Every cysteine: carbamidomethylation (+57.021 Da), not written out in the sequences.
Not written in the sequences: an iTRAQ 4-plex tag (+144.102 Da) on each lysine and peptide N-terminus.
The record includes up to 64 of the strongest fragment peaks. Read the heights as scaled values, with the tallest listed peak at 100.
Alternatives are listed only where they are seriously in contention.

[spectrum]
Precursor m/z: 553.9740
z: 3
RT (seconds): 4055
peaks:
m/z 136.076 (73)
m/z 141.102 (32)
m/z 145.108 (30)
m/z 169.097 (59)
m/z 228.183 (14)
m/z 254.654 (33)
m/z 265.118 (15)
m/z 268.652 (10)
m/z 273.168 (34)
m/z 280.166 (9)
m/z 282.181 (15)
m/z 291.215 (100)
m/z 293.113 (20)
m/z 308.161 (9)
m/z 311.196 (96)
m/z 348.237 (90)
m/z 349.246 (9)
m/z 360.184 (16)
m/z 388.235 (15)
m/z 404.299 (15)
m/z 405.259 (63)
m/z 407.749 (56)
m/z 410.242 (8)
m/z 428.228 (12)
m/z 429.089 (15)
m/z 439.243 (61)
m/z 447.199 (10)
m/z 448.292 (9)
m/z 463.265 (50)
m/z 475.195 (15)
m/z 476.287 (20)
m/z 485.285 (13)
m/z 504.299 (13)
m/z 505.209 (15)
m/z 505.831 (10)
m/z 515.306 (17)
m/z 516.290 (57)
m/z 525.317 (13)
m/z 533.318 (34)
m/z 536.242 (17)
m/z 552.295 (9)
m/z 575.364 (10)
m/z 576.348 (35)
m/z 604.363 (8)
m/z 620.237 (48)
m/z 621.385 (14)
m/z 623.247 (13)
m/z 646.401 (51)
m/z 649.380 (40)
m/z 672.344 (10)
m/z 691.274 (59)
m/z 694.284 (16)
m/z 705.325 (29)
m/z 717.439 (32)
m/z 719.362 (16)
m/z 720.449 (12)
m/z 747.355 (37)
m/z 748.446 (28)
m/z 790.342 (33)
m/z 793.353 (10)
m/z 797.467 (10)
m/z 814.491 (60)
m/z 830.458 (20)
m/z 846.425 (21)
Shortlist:
  QPS(ph)PIVPALQNK | 0.99
PTMs: phosphorylation on S3
Calculated monoisotopic mass: 1658.9000 Da
Precursor mass error: +0.1 ppm
Bonds covered: 8 of 11
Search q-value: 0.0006
Source protein: Centrosome and spindle pole-associated protein 1 (CSPP1, Q1MSJ5)
Residues: 880-891
Taxon: Homo sapiens
Residues the ladder does not order: P2-I5
Identified fragments: 291.215 y(1), 405.259 y(2), 533.318 y(3), 646.401 y(4), 717.439 y(5), 814.491 y(6), 407.749 y(6)^2, 273.168 b(1), 747.355 b(5), 846.425 b(6), 388.235 y(2)-NH3, 515.306 y(3)-H2O, 516.290 y(3)-NH3, 797.467 y(6)-NH3, 439.243 b(3)-H3PO4, 649.380 b(5)-H3PO4, 748.446 b(6)-H3PO4, 719.362 a(5), 830.458 prec^2, 282.181 internal-PAL, 410.242 internal-PALQ, 475.195 internal-PS(ph)PI, 145.108 intact tag

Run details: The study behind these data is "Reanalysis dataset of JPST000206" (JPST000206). Species: Homo sapiens. Recorded for this sample: strain: HCT116; material: cells; extract: IMAC phosphopeptide enrichment; itraq mix: metastatic clone (116, 117) and non-metastatic parent clone (114, 115). The peptides come from proteins digested with trypsin. The spectra were recorded on LTQ Orbitrap Velos.